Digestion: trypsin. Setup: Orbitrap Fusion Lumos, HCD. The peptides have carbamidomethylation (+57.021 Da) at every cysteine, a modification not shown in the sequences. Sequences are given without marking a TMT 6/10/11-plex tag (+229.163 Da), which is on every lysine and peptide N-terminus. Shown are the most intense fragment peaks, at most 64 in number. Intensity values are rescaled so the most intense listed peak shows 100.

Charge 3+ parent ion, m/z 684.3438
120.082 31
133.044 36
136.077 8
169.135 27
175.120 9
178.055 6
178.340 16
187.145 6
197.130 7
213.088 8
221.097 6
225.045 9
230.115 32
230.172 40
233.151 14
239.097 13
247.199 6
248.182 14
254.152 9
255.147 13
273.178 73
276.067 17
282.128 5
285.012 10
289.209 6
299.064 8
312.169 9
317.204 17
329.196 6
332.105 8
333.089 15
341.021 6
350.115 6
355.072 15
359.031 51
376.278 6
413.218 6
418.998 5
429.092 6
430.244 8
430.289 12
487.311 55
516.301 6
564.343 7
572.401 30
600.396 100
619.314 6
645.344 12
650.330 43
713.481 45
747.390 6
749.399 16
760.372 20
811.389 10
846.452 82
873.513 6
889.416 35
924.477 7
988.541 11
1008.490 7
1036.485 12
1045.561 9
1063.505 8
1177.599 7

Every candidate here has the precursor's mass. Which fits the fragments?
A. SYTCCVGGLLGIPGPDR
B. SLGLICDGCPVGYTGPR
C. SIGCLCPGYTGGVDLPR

SLGLICDGCPVGYTGPR, candidate B. Matched b and y ions stand at 2 for A, 16 for B and 5 for C.

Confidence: near certain, 99%
Peak assignments:
m/z 133.044: immonium C(cam)
m/z 136.077: immonium Y
m/z 169.135: int PV-CO
m/z 175.120: y(1)
m/z 197.130: int PV
m/z 230.172: whole tag
m/z 254.152: int PVG
m/z 255.147: y(2)-NH3
m/z 276.067: int CD
m/z 289.209: a(1)
m/z 312.169: y(3)-NH3
m/z 317.204: b(1)
m/z 329.196: y(3)
m/z 333.089: int CDG
m/z 413.218: y(4)-NH3
m/z 430.244: y(4)
m/z 430.289: b(2)
m/z 487.311: b(3)
m/z 572.401: a(4)
m/z 600.396: b(4)
m/z 650.330: y(6)
m/z 713.481: b(5)
m/z 749.399: y(7)
m/z 811.389: y(15)²⁺
m/z 846.452: y(8)
m/z 873.513: b(6)
m/z 988.541: b(7)
m/z 1045.561: b(8)
m/z 1063.505: y(10)